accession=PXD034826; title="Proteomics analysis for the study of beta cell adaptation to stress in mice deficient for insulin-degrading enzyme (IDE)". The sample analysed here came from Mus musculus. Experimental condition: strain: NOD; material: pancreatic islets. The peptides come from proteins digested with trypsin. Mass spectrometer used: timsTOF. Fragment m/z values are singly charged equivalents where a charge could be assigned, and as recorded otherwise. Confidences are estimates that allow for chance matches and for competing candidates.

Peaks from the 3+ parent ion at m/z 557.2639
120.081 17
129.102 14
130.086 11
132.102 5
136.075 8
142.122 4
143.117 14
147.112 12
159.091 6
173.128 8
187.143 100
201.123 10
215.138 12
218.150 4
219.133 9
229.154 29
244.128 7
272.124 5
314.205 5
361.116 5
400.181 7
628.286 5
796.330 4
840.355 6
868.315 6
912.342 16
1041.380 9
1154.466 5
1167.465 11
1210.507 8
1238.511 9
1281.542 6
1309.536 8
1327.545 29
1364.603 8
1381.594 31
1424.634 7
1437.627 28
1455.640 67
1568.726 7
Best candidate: [+57.0215]-LGEGEGSMTKEEFAK, probability 25%; alternatively LGEGEGSM[+57.0215]TKEEFAK, probability 5%
Too few site-determining ions to place the modification firmly.
Precursor neutral mass: 1668.770 Da
Matched peaks (top candidate):
- F immonium, 120.08
- y1-H2O, 129.10
- y1-NH3, 130.09
- a1, 143.12
- y1, 147.11
- y2-NH3, 201.12
- y2, 218.15
- y13-H2O, 1424.63